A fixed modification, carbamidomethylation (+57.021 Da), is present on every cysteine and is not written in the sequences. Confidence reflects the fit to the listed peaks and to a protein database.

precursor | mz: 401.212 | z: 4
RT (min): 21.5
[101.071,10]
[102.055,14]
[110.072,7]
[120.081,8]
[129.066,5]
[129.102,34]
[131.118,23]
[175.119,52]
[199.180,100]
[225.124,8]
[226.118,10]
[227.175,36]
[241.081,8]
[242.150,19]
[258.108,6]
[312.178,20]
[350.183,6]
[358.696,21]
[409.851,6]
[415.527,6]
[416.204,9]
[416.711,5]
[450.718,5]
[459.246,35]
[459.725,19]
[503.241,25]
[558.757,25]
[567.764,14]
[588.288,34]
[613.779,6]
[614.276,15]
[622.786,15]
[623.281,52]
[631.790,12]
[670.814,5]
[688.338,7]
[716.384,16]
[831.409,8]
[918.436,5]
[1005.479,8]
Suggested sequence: ILLQESSDKEFHR
Reliability: 99%
Chemical formula: C70H112N20O23
Calculated mass: 1600.8209 Da
Matched intensity: 80%
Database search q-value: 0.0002
Source protein: Alpha-2-macroglobulin (LOC106580921, A0A1S3NRT6)
Organism: Salmo salar
Order taken from the database: none
Assignments:
101.071,immonium Q
102.055,immonium E
110.072,immonium H
120.081,immonium F
175.119,y1
199.180,a2
227.175,b2
242.150,internal-LQ
258.108,internal-QE
312.178,y2
350.183,y5-NH3^2
358.696,y5^2
450.718,y7-H2O^2
459.246,y3
459.725,y7^2
503.241,y8^2
558.757,y9-H2O^2
567.764,y9^2
588.288,y4
622.786,y10-H2O^2
623.281,y10-NH3^2
631.790,y10^2
688.338,y11^2
716.384,y5
831.409,y6
918.436,y7
1005.479,y8

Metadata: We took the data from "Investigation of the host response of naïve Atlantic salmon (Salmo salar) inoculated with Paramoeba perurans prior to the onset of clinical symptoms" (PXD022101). In terms of species, the sample is from Salmo salar. Sample conditions: material: blood serum. Proteins were subjected to digestion with trypsin. The peptide ions were fragmented by HCD; the mass spectrometer was Q Exactive.